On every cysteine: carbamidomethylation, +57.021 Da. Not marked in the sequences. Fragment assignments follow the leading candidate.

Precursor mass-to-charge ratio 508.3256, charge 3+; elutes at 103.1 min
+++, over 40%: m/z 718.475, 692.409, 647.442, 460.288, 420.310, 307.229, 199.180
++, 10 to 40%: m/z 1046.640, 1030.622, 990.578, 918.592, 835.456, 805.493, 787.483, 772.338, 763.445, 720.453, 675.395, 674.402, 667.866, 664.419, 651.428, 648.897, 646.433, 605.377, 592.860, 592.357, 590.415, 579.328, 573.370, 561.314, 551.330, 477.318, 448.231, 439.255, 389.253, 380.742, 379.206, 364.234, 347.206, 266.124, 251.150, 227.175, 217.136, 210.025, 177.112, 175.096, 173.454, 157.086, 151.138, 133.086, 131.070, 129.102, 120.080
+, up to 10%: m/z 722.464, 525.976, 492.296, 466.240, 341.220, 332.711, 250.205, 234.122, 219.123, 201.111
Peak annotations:
y1 +K[+4.0251] 151.138
y2 +V 250.205
y3 +G 307.229
y4 +I 420.310
y6 +GI 590.415
y7 +G 647.442
y8 +A 718.475
y10 +SL 918.592
y11 +Q 1046.640
y12++ +H 592.357
y13++ +I 648.897
b2 +LL 227.175
b4 +IH 477.318
b5 +Q 605.377
b6 +S 692.409
b7 +L 805.493
b10 +AGG 990.578
b6-H2O 674.402
b7-H2O 787.483
a2 199.180
IH internal 251.150
HQ internal 266.124
GGII internal 341.220
LIH internal 364.234
IHQ internal 379.206
IHQS internal 466.240
LIHQ internal 492.296
y12++ isotope 592.860
Peptide call: LLIHQSLAGGIIGVK[+4.0251]
P(correct): 99%
Not ruled out: none
Formula: C70H119[2H]4N19O18 | Share of listed intensity explained: 56% | Neutral mass: 1521.955 Da | Order not fixed by the main ion series: none

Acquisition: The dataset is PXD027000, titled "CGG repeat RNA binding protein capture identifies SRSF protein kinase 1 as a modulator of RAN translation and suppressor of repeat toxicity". Derived from Homo sapiens. Recorded for this sample: strain: HEK293T; material: cells; extract: FLAG pull-down of PP7-tagged RNA. Protease: trypsin. Mass spectrometer: Orbitrap Fusion. Fragmentation method: HCD.